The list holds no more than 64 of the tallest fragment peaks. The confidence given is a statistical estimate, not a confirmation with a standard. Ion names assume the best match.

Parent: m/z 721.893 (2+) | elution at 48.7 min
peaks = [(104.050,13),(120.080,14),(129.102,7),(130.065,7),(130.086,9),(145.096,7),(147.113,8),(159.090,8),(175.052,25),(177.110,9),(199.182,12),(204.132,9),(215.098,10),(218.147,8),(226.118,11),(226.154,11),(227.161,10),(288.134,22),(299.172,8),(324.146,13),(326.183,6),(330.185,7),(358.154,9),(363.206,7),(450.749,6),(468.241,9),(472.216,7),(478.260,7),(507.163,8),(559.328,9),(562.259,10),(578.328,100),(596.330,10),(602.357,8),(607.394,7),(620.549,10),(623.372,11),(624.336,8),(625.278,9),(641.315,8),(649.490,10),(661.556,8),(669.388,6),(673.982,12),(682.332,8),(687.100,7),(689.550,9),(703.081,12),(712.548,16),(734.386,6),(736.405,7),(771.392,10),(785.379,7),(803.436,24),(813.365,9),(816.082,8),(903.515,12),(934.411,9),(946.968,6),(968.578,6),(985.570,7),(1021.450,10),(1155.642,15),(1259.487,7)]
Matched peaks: [(803.436, "y7"), (1155.642, "y11"), (578.328, "y11++"), (175.052, "b1"), (288.134, "b2"), (468.241, "internal PGVVD"), (104.050, "imm M"), (120.080, "imm F")]
Putative peptide: (+43.01)-MIPGVVDGVFLPR
Probability: 25%
Other candidates: nothing close

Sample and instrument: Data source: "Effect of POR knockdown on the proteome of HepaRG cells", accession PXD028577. This one is from Homo sapiens. The digest was prepared with trypsin. What were the spectra measured on? 6550 iFunnel Q-TOF LC/MS.